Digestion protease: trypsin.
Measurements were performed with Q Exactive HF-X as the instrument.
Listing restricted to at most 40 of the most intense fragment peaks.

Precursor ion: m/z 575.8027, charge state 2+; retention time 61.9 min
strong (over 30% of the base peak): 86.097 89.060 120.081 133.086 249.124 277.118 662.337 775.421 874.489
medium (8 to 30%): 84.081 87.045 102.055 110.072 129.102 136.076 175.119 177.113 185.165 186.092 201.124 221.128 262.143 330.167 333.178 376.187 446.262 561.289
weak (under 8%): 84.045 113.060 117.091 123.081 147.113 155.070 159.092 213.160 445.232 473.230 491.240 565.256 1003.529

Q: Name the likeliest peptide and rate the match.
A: FEVLTDLAN(+0.98)K - confident, 99%

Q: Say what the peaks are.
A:
ion	m/z
y1	147.113
y2	262.143
y3	333.178
y4	446.262
y5	561.289
y6	662.337
y7	775.421
y8	874.489
y9	1003.529
b2	277.118
b3	376.187
y1-H2O	129.102
a2	249.124
int VL-CO	185.165
int VL	213.160
int LTD	330.167
immonium E-H2O	84.045
immonium K-NH3	84.081
immonium L/I	86.097
immonium E	102.055
immonium F	120.081

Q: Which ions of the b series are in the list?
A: b2 and b3.